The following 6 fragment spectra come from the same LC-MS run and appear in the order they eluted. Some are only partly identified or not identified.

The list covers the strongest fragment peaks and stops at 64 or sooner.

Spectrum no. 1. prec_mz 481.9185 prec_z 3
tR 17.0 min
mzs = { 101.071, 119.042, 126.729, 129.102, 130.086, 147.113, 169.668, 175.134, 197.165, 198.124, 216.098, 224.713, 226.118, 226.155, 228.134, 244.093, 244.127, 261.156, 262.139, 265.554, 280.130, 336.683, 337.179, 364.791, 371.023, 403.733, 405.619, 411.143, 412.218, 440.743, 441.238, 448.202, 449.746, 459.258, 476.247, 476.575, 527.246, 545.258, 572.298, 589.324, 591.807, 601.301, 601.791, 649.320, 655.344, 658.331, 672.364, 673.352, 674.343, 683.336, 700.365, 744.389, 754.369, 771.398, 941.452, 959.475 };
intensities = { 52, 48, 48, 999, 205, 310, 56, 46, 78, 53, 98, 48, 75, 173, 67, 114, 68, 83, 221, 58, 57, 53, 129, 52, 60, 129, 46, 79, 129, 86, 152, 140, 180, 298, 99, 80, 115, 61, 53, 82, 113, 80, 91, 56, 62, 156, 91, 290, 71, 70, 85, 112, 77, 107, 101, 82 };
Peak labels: 147.113 (y1); 262.139 (y2); 448.202 (y4); 673.352 (y6); 337.179 (y6^2); 744.389 (y7); 959.475 (y9); 601.791 (y11^2); 658.331 (y12^2); 572.298 (b5); 700.365 (b6); 771.398 (b7); 591.807 (b11^2); 649.320 (b12^2); 129.102 (y1-H2O); 130.086 (y1-NH3); 244.127 (y2-H2O); 655.344 (y6-H2O); 683.336 (b6-NH3); 754.369 (b7-NH3); 672.364 (a6); 476.247 (precursor-NH3^3); 412.218 (int. PKAD); 527.246 (int. PKADN(deam)); 101.071 (imm(Q))
Possible sequences:
1. KLNESQAPKADN(deam)K [very strong, 99%]
Chemical formula: C60H102N18O23
Bond coverage: 9 of 12
Protein: Immunoglobulin G-binding protein A (spa, P38507)

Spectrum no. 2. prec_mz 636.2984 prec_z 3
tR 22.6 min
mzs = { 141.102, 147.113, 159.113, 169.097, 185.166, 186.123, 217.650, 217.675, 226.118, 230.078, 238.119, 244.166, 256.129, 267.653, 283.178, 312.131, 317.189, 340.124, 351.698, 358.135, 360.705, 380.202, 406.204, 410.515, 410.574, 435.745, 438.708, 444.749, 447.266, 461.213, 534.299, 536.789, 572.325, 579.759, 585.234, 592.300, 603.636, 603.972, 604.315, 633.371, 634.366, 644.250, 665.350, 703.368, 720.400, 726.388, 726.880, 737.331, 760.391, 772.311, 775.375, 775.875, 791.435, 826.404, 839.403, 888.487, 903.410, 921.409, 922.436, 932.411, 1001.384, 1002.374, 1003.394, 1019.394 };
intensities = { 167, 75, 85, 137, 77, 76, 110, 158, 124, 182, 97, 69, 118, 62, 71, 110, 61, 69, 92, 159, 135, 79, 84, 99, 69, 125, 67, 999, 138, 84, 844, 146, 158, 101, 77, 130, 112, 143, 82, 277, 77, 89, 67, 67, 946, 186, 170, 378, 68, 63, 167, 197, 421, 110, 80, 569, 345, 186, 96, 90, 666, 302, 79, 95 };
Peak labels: 147.113 (y1); 447.266 (y4); 534.299 (y5); 267.653 (y5^2); 633.371 (y6); 317.189 (y6^2); 720.400 (y7); 360.705 (y7^2); 791.435 (y8); 888.487 (y9); 444.749 (y9^2); 536.789 (y11^2); 775.375 (y15^2); 839.403 (y17^2); 230.078 (b3); 358.135 (b5); 1019.394 (b11); 703.368 (y7-NH3); 351.698 (y7-H2O^2); 435.745 (y9-H2O^2); 726.388 (y15-H3PO4^2); 340.124 (b5-H2O); 737.331 (b9-H3PO4); 921.409 (b11-H3PO4); 1001.384 (b11-H2O); 1002.374 (b11-NH3); 461.213 (b11-H3PO4^2); 585.234 (b13-H2O^2); 603.636 (precursor-H3PO4^3); 141.102 (int. AP-CO); 169.097 (int. AP); 226.118 (int. GAP); 238.119 (int. SPA-H2O); 256.129 (int. SPA); 603.972 (precursor-H3PO4^3 iso1); 775.875 (y15^2 iso1)
Possible sequences:
1. GGDGAPRGS(ph)PSPASVSSGRK [strong, 95%]
Chemical formula: C73H124N27O31P
Bond coverage: 10 of 19
Protein: Serine/threonine-protein kinase A-Raf (Araf, P04627)

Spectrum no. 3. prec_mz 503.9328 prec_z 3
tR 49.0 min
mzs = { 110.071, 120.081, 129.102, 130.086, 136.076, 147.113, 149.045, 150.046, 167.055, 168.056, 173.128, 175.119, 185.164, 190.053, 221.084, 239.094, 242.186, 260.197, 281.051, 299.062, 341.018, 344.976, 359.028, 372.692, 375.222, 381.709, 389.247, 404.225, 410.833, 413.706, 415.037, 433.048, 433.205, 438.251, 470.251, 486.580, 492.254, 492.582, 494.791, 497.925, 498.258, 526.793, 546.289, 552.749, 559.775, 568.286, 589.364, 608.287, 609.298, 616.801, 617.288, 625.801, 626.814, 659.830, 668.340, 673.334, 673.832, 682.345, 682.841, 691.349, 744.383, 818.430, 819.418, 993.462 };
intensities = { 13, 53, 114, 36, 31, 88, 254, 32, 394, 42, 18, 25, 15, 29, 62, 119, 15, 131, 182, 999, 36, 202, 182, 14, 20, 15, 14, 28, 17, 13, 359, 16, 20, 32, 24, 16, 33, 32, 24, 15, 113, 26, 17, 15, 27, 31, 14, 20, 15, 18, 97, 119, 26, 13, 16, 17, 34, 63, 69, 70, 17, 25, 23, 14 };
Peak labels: 147.113 (y1); 260.197 (y2); 375.222 (y3); 691.349 (y11^2); 568.286 (b9^2); 625.801 (b10^2); 682.345 (b11^2); 129.102 (y1-H2O); 130.086 (y1-NH3); 242.186 (y2-H2O); 682.841 (y11-NH3^2); 559.775 (b9-NH3^2); 616.801 (b10-H2O^2); 617.288 (b10-NH3^2); 673.334 (b11-H2O^2); 673.832 (b11-NH3^2); 497.925 (precursor-H2O^3); 498.258 (precursor-NH3^3)
Possible sequences:
1. KEELLKQLDDLK plus a calcium ion in place of two protons (+37.947 Da), site not determined [very weak, 35%]
2. none of these [moderate, 65%]

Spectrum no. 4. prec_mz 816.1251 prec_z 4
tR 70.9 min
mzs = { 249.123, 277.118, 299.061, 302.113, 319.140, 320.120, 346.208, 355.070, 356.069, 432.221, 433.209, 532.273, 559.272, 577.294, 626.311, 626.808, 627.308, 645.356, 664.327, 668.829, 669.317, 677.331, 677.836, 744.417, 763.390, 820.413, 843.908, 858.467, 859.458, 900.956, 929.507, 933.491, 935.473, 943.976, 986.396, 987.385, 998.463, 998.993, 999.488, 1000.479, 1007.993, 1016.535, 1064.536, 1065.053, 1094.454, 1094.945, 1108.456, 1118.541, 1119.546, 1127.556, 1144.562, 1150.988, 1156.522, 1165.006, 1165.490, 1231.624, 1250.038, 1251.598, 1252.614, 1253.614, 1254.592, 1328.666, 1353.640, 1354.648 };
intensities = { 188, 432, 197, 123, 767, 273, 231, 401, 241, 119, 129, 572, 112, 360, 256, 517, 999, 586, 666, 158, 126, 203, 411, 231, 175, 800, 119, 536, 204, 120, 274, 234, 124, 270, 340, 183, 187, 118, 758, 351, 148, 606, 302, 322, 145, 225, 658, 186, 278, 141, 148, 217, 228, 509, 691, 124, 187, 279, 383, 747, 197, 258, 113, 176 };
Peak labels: 577.294 (y7); 664.327 (y8); 763.390 (y9); 820.413 (y10); 933.491 (y11); 986.396 (b18^2); 1108.456 (b20^2); 1165.006 (b21^2); 1250.038 (b23^2)
Possible sequences:
1. AGDSEQT(ph)LQNHQQPNGGEPFLIGVSGGTASGK [very weak, 25%]
2. AGDS(ph)EQTLQNHQQPNGGEPFLIGVSGGTASGK [very weak, 25%]
3. none of these [weak, 50%]

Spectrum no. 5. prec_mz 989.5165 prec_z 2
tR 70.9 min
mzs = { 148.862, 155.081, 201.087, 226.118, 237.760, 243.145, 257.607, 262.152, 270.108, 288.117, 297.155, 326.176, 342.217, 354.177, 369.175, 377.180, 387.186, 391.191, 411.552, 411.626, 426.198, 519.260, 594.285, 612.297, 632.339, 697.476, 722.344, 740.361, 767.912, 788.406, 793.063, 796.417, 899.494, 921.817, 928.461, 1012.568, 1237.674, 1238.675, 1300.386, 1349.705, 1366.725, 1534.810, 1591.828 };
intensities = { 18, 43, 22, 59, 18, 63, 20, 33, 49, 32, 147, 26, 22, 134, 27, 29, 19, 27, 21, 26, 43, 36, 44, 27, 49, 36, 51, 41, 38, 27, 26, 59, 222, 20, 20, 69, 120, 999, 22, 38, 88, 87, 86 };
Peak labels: 262.152 (y2); 391.191 (y3); 519.260 (y4); 632.339 (y5); 899.494 (y8); 1012.568 (y9); 1238.675 (y11); 1366.725 (y12); 1534.810 (y14); 767.912 (y14^2); 1591.828 (y15); 796.417 (y15^2); 201.087 (b2); 288.117 (b3); 387.186 (b4); 612.297 (b7); 740.361 (b8); 1349.705 (y12-NH3); 270.108 (b3-H2O); 369.175 (b4-H2O); 426.198 (b5-H2O); 594.285 (b7-H2O); 722.344 (b8-H2O); 155.081 (int. GP); 226.118 (int. QP); 297.155 (int. PAQ); 354.177 (int. GPAQ)
Possible sequences:
1. EASVGPAQPQ(deam)LPAVLQESR [very strong, 98%]
Chemical formula: C85H140N24O30
Bond coverage: 12 of 18
Protein: 2-oxoglutarate dehydrogenase-like, mitochondrial (Ogdhl, E9Q7L0)

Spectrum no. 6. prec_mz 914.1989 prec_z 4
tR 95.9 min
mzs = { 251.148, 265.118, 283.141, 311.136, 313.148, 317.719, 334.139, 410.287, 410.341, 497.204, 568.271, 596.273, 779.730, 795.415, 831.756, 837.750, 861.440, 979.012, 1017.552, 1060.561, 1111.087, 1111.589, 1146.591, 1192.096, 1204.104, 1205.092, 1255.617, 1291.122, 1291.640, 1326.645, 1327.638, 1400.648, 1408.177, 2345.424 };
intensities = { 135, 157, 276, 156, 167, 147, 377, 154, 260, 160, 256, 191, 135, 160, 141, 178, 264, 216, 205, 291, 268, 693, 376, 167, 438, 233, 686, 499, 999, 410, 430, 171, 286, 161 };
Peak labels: 979.012 (y16^2); 1060.561 (y17^2); 1111.087 (y18^2); 1146.591 (y19^2); 1204.104 (y20^2); 1255.617 (y21^2); 1291.122 (y22^2); 1326.645 (y23^2); 1408.177 (y24^2); 334.139 (b3); 497.204 (b4); 596.273 (b5); 568.271 (a5); 265.118 (int. TY); 283.141 (int. FY-CO); 311.136 (int. FY); 1111.589 (y18^2 iso1)
Possible sequences:
1. GEFYVIEYAACDATYNEIVTFERLRPVNQNK picked at isotope +1 [strong, 90%]
Chemical formula: C164H246N42O51S
Bond coverage: 12 of 30
Protein: RNA-binding protein FXR1 (Fxr1, Q61584)

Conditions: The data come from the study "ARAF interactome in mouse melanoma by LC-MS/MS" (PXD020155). The sample derives from Mus musculus. Recorded for this sample: strain: NRAS-mutated mouse melanoma cells; material: cultured melanoma cells; medium: HAM F-12 with 10% fetal bovine serum; extract: anti-ARAF immunoprecipitation, on-bead tryptic digest. Proteins were digested with trypsin. The measurements used Q Exactive HF-X as the mass spectrometer and HCD for fragmentation.